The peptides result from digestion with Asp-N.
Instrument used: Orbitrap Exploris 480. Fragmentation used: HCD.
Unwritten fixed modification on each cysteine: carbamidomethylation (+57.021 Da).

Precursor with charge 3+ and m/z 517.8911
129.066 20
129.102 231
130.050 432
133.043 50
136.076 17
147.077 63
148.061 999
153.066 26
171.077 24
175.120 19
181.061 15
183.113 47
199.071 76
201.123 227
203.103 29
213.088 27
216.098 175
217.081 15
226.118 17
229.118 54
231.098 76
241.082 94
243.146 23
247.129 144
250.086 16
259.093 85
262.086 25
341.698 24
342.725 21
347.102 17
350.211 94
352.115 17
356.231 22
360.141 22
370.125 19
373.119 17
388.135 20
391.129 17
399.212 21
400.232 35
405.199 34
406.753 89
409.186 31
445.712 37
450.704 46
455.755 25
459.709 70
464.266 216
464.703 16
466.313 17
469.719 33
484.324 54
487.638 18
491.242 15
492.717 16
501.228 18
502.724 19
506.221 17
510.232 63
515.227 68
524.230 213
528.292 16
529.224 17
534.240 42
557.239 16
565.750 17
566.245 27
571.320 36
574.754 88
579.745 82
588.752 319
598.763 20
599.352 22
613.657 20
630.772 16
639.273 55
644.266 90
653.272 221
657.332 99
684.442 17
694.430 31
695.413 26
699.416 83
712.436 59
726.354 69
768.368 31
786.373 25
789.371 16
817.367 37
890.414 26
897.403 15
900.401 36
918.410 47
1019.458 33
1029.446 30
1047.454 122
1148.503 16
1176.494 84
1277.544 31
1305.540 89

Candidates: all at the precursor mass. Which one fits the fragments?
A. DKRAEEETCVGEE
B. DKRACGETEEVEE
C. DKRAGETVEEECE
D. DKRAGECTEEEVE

Result: D, DKRAGECTEEEVE. b and y ions matched to peaks: 2 for A, 10 for B, 4 for C and 15 for D.

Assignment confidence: very strong
Peaks accounted for:
y1	148.061
y2	247.129
b3	400.232
b5	528.292
b6	657.332
b7	817.367
b7^2	409.186
b8	918.410
b8^2	459.709
b9	1047.454
b9^2	524.230
b10	1176.494
b10^2	588.752
b11	1305.540
b11^2	653.272
y1-H2O	130.050
y2-H2O	229.118
b2-H2O	226.118
b8-H2O	900.401
b8-H2O^2	450.704
b9-H2O	1029.446
b9-H2O^2	515.227
b10-H2O^2	579.745
b11-H2O^2	644.266
a7	789.371
a8	890.414
a9	1019.458
a10	1148.503
a11	1277.544
int. AG	129.066
int. TE-CO	203.103
int. TE-H2O	213.088
int. TE	231.098
int. EE-H2O	241.082
int. EE	259.093
int. CT	262.086
int. GEC	347.102
int. TEE	360.141
int. EEE-H2O	370.125
int. ECT-H2O	373.119
int. EEE	388.135
int. ECT	391.129
Imm-C(cam)	133.043